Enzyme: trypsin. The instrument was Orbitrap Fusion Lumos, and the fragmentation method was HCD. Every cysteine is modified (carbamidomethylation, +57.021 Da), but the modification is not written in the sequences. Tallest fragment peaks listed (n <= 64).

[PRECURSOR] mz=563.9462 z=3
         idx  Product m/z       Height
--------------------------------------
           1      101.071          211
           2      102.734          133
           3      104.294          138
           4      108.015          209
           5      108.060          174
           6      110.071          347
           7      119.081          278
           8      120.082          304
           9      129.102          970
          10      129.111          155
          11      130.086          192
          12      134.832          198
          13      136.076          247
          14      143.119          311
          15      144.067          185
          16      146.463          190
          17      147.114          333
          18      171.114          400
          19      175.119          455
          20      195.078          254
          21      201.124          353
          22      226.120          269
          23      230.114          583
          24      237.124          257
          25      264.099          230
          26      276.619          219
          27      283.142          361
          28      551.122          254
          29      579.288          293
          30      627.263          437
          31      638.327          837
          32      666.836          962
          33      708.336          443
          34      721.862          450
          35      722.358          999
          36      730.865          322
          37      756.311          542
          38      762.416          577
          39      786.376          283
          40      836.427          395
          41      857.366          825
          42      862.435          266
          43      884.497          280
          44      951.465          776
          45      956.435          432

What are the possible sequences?
1. TQQGPQVDKEQFER	99%

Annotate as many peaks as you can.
{"101.071": "immonium Q", "120.082": "immonium F", "175.119": "y1", "226.120": "y3^2", "230.114": "b2", "283.142": "internal-QGP", "579.288": "y4", "638.327": "y10^2", "666.836": "y11^2", "708.336": "y5", "721.862": "y12-18^2", "722.358": "b7-17", "730.865": "y12^2", "786.376": "y13-17^2", "836.427": "y6", "951.465": "y7"}

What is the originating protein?
Aldehyde dehydrogenase X, mitochondrial (ALDH1B1, P30837), residues 356 to 369.